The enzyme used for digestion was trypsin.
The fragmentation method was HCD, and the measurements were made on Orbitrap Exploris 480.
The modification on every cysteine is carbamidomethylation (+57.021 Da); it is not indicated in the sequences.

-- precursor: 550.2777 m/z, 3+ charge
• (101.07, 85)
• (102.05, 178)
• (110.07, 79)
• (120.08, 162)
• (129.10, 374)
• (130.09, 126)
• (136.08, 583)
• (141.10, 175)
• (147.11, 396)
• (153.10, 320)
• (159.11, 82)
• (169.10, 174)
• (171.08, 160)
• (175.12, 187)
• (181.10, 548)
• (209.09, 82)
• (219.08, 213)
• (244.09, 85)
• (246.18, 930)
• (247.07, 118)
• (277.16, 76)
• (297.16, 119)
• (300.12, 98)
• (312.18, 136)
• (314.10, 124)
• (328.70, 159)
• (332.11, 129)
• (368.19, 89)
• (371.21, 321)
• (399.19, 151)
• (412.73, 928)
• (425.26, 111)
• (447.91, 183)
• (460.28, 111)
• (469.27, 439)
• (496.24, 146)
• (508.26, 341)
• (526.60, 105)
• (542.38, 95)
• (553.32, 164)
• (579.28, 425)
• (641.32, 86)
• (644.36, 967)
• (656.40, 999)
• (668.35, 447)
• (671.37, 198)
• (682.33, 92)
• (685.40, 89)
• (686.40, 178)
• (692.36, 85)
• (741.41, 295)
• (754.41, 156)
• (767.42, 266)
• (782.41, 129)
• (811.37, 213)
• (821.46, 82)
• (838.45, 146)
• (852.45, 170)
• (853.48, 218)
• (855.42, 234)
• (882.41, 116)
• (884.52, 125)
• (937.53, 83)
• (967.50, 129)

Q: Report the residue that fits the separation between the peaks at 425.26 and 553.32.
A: The distance between the peaks is 128.06, which fits the residue mass of glutamine (Q), 128.06.

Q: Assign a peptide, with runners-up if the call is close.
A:
1. APAQWQEAVDQIHR, 99%

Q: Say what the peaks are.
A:
Q immonium 101.07
E immonium 102.05
H immonium 110.07
a2 141.10
b2 169.10
y1 175.12
y2 312.18
b4 368.19
y3 425.26
y13 3+ 526.60
y4 553.32
y10 2+ 641.32
y5 668.35
b6 682.33
y6 767.42
b7 811.37
y7 838.45
b8 882.41
y8 967.50
Likely also present: ESDLPVIEAK/2 at m/z 550.80, with y1 147.11, b3 332.11, y4 460.28, y6 656.40, y8 884.52